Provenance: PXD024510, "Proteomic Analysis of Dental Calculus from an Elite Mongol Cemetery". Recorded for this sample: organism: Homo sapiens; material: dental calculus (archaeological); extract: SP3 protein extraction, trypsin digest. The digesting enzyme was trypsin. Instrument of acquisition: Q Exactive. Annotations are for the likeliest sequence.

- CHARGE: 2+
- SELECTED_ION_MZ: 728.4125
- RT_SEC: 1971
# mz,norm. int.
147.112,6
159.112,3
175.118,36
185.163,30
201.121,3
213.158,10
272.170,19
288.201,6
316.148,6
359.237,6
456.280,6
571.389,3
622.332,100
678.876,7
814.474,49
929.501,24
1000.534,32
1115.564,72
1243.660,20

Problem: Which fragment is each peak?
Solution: 175.118 (y1) | 288.201 (y2) | 359.237 (y3) | 571.389 (y5) | 814.474 (y8) | 929.501 (y9) | 1000.534 (y10) | 1115.564 (y11) | 1243.660 (y12) | 622.332 (y12^2) | 678.876 (y13^2) | 213.158 (b2) | 456.280 (b4) | 185.163 (a2)

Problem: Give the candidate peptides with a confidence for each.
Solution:
1. VIKDADGGEVIAIR (99%)

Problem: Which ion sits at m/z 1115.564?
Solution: The ion observed at m/z 1115.564 is y11. It represents the last 11 residues (DADGGEVIAIR), charge 1+.

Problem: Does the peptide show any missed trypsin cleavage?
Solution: 1: after K3.